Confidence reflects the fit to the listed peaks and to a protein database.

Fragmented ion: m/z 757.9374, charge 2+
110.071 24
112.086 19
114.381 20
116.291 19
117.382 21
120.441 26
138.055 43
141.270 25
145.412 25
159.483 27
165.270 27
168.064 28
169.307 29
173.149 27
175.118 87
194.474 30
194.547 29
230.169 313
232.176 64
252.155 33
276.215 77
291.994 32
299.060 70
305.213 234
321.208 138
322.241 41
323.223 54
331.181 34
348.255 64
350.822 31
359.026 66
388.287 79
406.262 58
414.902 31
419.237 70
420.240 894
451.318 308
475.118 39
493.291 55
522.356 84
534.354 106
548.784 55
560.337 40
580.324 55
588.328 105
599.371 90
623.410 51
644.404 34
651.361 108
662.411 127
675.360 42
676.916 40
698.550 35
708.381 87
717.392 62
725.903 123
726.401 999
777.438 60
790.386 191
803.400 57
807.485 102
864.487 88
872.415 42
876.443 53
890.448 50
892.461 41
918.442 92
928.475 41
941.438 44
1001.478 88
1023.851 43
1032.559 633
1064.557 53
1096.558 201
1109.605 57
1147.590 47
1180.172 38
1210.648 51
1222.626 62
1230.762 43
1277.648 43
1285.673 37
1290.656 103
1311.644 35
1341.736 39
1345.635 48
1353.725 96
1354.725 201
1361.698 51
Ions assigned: 305.213 (cleaved tag) | 406.262 (b1) | 451.318 (y1) | 493.291 (b2) | 522.356 (y2) | 580.324 (b3) | 623.410 (y3) | 651.361 (b4) | 708.381 (b5) | 807.485 (y5) | 892.461 (b7) | 1064.557 (b9) | 1109.605 (y9)
Best hit: [TMTpro]-TSSAGPSTAK[TMTpro] - 0.90
Elemental formula: C52[13C]14H113N13[15N]4O22; Calculated mass: 1513.8597 Da; Mass error: +0.3 ppm; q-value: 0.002

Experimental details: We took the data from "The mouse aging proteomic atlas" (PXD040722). Material from Mus musculus was analysed. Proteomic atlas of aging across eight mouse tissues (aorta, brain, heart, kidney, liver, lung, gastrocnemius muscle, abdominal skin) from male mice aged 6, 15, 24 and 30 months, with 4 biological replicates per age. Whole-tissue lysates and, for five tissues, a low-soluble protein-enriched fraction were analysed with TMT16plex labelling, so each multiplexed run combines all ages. Recorded for this sample: strain: C57BL/6J; genotype: wild type; mixed in run: ages 6, 15, 24 and 30 months. The peptides come from proteins digested with trypsin. Acquired on Orbitrap Fusion Lumos.